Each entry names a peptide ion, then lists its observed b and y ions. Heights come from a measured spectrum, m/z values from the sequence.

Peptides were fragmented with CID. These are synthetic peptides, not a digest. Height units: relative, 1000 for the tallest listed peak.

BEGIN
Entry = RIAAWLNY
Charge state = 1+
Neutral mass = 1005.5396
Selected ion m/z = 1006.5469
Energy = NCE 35
M/Z,rel_int,ion
296.1241,40,y2
341.2296,40,b3
412.2667,70,b4
595.2875,20,y4
598.3460,240,b5
666.3246,230,y5
711.4301,370,b6
737.3617,40,y6
825.4730,1000,b7
850.4457,10,y7
END

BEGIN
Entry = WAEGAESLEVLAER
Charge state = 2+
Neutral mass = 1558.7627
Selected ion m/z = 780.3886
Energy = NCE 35
M/Z,rel_int,ion
258.1237,160,b2
304.1616,150,y2
375.1987,570,y3
387.1663,230,b3
444.1878,60,b4
458.7585,30,y8^2
488.2827,710,y4
515.2249,270,b5
587.3511,530,y5
644.2675,270,b6
651.8304,350,y12^2
687.3490,50,y13^2
716.3937,770,y6
731.2995,80,b7
829.4778,430,y7
844.3835,160,b8
916.5098,930,y8
973.4261,170,b9
1045.5524,1000,y9
1072.4945,240,b10
1116.5895,250,y10
1173.6110,720,y11
1185.5786,290,b11
1256.6157,90,b12
1302.6536,500,y12
1373.6907,60,y13
1385.6583,80,b13
END

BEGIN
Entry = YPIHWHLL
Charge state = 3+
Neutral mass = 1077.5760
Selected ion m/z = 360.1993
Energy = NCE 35
M/Z,rel_int,ion
132.1019,20,y1
245.1860,20,y2
256.1368,30,b4^2
353.1952,30,y5^2
409.7372,110,y6^2
417.7059,60,b6^2
458.2636,1000,y7^2
474.2480,100,b7^2
511.2664,60,b4
568.3242,30,y4
705.3831,20,y5
END

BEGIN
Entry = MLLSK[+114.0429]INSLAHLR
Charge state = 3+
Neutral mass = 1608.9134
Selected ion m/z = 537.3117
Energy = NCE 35
M/Z,rel_int,ion
245.1318,170,b2
248.6532,10,y4^2
288.2030,10,y2
305.1952,10,y5^2
348.7112,30,y6^2
358.2159,90,b3
405.7327,40,y7^2
425.2619,290,y3
462.2747,60,y8^2
496.2990,110,y4
501.2761,30,b8^2
557.8181,350,b9^2
583.3436,80,y9^2
609.3831,40,y5
626.8597,520,y10^2
661.8661,20,b11^2
683.4017,1000,y11^2
687.3858,30,b5
696.4152,30,y6
739.9437,370,y12^2
800.4698,20,b6
810.4581,30,y7
END

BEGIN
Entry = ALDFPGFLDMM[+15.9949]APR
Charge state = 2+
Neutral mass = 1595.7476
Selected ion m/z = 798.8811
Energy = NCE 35
M/Z,rel_int,ion
272.1717,40,y2
300.1554,120,b3
343.2088,40,y3
447.2238,90,b4
490.2442,40,y4
544.2766,40,b5
575.7728,750,y10^2
601.2980,20,b6
621.2847,110,y5
649.3070,360,y11^2
706.8205,70,y12^2
736.3116,230,y6
748.3665,80,b7
763.3625,20,y13^2
849.3958,230,y7
861.4505,80,b8
976.4775,50,b9
996.4641,60,y8
1053.4856,130,y9
1107.5179,20,b10
1150.5383,1000,y10
1254.5533,40,b11
1297.6068,20,y11
1325.5905,50,b12
1412.6337,20,y12
END

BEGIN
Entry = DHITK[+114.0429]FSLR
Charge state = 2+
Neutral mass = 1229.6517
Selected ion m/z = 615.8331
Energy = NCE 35
M/Z,rel_int,ion
175.1190,10,y1
253.0931,610,b2
288.2030,50,y2
366.1772,410,b3
375.2350,120,y3
467.2249,80,b4
489.7902,30,y7^2
522.3035,310,y4
558.3196,480,y8^2
709.3628,120,b5
764.4413,210,y5
856.4312,80,b6
865.4890,1000,y6
943.4632,40,b7
978.5731,660,y7
1056.5472,60,b8
END

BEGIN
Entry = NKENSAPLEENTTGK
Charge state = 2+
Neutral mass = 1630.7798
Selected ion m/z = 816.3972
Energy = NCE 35
M/Z,rel_int,ion
305.1819,20,y3
371.1799,10,b7^2
372.1878,80,b3
406.2296,20,y4
486.2307,50,b4
494.7509,10,y9^2
520.2725,60,y5
530.2695,20,y10^2
556.7646,20,b10^2
573.2627,50,b5
573.7855,10,y11^2
644.2998,380,b6
649.3151,100,y6
741.3526,10,b7
759.3757,210,y14^2
778.3577,80,y7
854.4366,40,b8
891.4418,20,y8
983.4792,50,b9
988.4946,1000,y9
1059.5317,160,y10
1112.5219,40,b10
1146.5637,130,y11
1226.5648,20,b11
1260.6067,210,y12
1327.6124,30,b12
1389.6492,20,y13
1428.6602,20,b13
END

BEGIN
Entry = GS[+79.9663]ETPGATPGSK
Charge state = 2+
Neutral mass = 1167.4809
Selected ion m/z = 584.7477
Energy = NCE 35
M/Z,rel_int,ion
291.1663,10,y3
309.1663,20,y7^2
357.6927,100,y8^2
388.2191,360,y4
408.2165,40,y9^2
455.1174,270,b4
472.7378,60,y10^2
489.2667,370,y5
552.1701,420,b5
556.2370,160,y11^2
560.3038,140,y6
617.3253,60,y7
680.2287,100,b7
714.3781,1000,y8
781.2764,90,b8
815.4258,70,y9
1022.3826,30,b11
END